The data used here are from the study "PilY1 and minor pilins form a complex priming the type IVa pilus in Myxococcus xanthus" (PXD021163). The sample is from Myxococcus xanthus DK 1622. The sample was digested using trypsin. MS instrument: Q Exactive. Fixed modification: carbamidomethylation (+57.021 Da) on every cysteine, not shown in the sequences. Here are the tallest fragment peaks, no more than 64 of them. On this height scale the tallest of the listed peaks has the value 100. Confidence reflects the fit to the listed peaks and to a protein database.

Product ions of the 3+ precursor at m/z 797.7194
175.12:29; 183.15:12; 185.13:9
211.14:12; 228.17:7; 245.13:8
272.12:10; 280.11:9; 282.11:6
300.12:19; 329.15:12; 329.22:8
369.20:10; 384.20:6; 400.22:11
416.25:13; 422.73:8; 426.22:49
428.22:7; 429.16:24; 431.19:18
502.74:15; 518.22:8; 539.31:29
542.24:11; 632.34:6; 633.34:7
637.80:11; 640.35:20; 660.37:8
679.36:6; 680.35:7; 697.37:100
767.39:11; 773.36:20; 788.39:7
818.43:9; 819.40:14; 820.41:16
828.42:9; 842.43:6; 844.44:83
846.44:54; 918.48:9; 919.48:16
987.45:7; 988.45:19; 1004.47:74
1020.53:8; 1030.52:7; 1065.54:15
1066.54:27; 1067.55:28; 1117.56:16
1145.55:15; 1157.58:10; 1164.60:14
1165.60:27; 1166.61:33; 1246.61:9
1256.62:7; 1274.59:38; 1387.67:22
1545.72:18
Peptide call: KVTSPFGEPSDELCFGTLGGHR
Confidence: almost certain, 99%
Close rivals: none
Modifications: only the fixed ones
Chemical formula: C104H159N29O34S
Mass error: +1.6 ppm
Matched intensity: 70%
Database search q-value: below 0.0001
Protein match: S-methyl-5'-thioadenosine phosphorylase (mtaP, Q1CYL3)
Location: 30-51
Observed mass: 2390.136 Da
Assigned peaks: 175.12 = y1, 211.14 = b2-NH3, 228.17 = b2, 245.13 = internal PF, 282.11 = internal PSD-H2O, 300.12 = internal PSD, 329.22 = b3, 369.20 = y3, 416.25 = b4, 422.73 = y8^2, 426.22 = y4, 429.16 = internal EPSD, 431.19 = internal PFGE, 502.74 = y9^2, 539.31 = y5, 542.24 = internal PSDEL, 637.80 = b12^2, 640.35 = y6, 660.37 = b6, 679.36 = y7-H2O, 680.35 = y7-NH3, 697.37 = y7, 773.36 = y14^2, 828.42 = b8-H2O, 844.44 = y8, 846.44 = b8, 987.45 = y9-NH3, 988.45 = y18^2, 1004.47 = y9, 1030.52 = b10, 1117.56 = y10, 1145.55 = b11, 1246.61 = y11, 1274.59 = b12, 1387.67 = b13, 1545.72 = y14